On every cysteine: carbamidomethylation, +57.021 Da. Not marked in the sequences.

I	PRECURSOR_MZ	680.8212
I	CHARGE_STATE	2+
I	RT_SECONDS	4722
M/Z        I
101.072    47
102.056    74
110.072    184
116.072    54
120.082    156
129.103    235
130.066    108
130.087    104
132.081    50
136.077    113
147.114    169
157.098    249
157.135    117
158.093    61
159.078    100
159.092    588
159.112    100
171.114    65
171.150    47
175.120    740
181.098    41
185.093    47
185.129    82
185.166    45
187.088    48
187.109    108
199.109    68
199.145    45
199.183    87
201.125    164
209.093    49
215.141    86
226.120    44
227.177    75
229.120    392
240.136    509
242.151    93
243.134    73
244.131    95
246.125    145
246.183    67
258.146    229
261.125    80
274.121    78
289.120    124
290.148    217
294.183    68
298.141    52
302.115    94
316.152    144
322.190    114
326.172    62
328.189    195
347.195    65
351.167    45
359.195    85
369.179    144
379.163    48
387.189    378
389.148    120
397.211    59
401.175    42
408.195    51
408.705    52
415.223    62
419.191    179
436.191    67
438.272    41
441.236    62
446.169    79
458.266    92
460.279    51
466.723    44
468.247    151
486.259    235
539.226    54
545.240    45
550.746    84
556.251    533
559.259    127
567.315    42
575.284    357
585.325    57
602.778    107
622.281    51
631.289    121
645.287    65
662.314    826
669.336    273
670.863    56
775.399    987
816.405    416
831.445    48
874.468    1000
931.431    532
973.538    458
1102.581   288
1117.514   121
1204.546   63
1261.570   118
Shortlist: {"VGSWDFIHEDR": 0.99}
PTMs: none; Calculated monoisotopic mass: 1359.6208 Da; Explained intensity: 35%; Bond coverage: 10 of 10; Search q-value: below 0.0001; Protein: Ubiquinone biosynthesis monooxygenase COQ6, mitochondrial (COQ6, Q5AHZ4); Protein positions: 86-96; Protein's organism: Candida albicans; Residues whose order the peaks leave open: none
Peak identities: y1 = 175.120, immonium W = 159.092, y4 = 556.251, y7 = 931.431, y6 = 816.405, y5 = 669.336, b2 = 157.098, a2 = 129.103, y2 = 290.148, immonium H = 110.072, y3 = 419.191, immonium F = 120.082, y8^2 = 559.259, y8 = 1117.514, y10^2 = 631.289, internal SWD = 389.148, y10 = 1261.570, y9^2 = 602.778, b3 = 244.131, y8-17^2 = 550.746, internal GSWD = 446.169, immonium E = 102.056, y9 = 1204.546, y1-17 = 158.093, y4-17 = 539.226, y6^2 = 408.705, y10-18^2 = 622.281, b5 = 545.240, b3-18 = 226.120
Likely interfering peptide: ASVEVVISPTSDR (2+), giving b2 = 159.078, b3 = 258.146, b4 = 387.189, b5 = 486.259, y5 = 575.284, b6 = 585.325, y6 = 662.314, y7 = 775.399, y8 = 874.468, y9 = 973.538, y10 = 1102.581

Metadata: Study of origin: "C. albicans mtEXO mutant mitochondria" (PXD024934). Material from Candida albicans was analysed. Sample details: material: isolated mitochondria; extract: FASP trypsin digest. Digestion protease: trypsin. The fragmentation method was HCD, and the measurements were made on LTQ Orbitrap Elite.